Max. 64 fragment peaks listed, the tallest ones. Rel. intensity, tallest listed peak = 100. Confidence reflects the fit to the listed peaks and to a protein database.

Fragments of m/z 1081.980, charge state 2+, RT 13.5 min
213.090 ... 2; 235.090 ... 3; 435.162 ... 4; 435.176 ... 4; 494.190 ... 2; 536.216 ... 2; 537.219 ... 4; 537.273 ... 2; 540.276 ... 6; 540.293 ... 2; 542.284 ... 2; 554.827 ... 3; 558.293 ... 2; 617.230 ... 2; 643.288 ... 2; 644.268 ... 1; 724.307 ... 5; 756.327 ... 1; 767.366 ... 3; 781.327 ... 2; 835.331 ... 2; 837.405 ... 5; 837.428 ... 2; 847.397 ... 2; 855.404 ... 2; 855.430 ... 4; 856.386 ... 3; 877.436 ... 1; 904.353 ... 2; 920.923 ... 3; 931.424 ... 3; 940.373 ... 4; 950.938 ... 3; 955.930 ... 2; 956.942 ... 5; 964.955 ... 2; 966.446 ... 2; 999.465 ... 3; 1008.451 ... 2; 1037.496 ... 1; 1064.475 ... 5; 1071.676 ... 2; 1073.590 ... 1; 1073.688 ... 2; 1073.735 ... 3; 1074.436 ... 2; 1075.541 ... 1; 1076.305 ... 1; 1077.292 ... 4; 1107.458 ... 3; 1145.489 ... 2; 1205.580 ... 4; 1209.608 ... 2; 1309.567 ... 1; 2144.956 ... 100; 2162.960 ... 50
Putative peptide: KAEGTAPEAPAAESESTTEASE - 90%
Modifications: none | Monoisotopic mass: 2161.9499 Da | Bonds covered: 8 of 21 | From protein: Large ribosomal subunit protein bL17 (rplQ, A5FN14) | Measured neutral mass: 2161.945 Da | Stretches of unproven order: K1-A6, P7-A9, P10-E13, S14-E15, S16-T17, E19-A20
Peak labels:
235.090  y2
435.176  y4
536.216  y5
540.276  b6-H2O
558.293  b6
724.307  y7
767.366  b8-NH3
835.331  y8-H2O
837.405  b9-H2O
855.430  b9
856.386  b18-NH3++
920.923  b19-NH3++
940.373  y9
955.930  b20-H2O++
964.955  b20++
999.465  b21-H2O++
1008.451  b21++
1205.580  b13-H2O

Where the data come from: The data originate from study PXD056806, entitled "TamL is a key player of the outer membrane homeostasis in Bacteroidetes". Taxonomy: Flavobacterium johnsoniae. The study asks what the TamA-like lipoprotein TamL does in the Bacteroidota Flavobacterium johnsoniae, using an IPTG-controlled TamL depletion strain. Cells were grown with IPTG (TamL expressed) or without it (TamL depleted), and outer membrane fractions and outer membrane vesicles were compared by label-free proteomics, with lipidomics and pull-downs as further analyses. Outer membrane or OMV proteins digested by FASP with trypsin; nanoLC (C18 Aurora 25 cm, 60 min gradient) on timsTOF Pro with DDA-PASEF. Protein cleavage by trypsin. Acquisition was done on timsTOF Pro.